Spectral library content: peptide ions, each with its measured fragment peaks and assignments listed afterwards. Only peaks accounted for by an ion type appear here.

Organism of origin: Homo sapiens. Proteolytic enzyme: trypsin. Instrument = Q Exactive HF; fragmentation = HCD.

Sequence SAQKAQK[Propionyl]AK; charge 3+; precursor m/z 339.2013
84.045 12% "immonium Q-NH3" | 84.082 58% "immonium K-NH3" | 101.072 13% "immonium Q" | 129.103 70% "y1-H2O" | 130.087 11% "y1-NH3" |
131.082 100% "a2" | 147.113 20% "y1" | 159.077 24% "b2" | 218.150 17% "y2" | 365.235 13% "y6^2" |
384.223 14% "internal-AQK[Propionyl]" | 402.271 19% "y3" | 420.753 55% "y7-NH3^2" | 464.784 8% "y8^2" | 513.305 8% "y4-NH3" |
530.331 8% "y4" | 601.369 43% "y5" | 729.462 16% "y6"
Confidence: 0.90

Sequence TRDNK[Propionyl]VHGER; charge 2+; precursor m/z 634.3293
110.072 10% "immonium H" | 112.088 5% "immonium R-NH3" | 158.093 4% "y1-NH3" | 175.119 53% "y1" | 241.130 15% "b2-NH3" |
258.157 8% "b2" | 304.163 5% "y2" | 344.157 4% "y3-NH3" | 361.184 16% "y3" | 373.185 21% "b3" |
454.240 10% "b7^2" | 481.216 8% "y4-NH3" | 482.752 7% "b8^2" | 487.224 5% "b4" | 498.241 19% "y4" |
547.273 11% "b9^2" | 575.291 5% "y9-NH3^2" | 583.806 6% "y9^2" | 597.313 12% "y5" | 625.326 30% "p-H2O^2" |
625.819 100% "p-NH3^2" | 671.347 6% "b5" | 742.419 9% "a6" | 770.424 11% "b6" | 781.429 5% "y6" |
895.477 26% "y7" | 907.470 8% "b7" | 964.503 4% "b8" | 992.485 5% "y8-H2O" | 993.467 4% "y8-NH3" |
1010.505 25% "y8" | 1065.544 8% "a9" | 1093.543 25% "b9"
Confidence: 0.90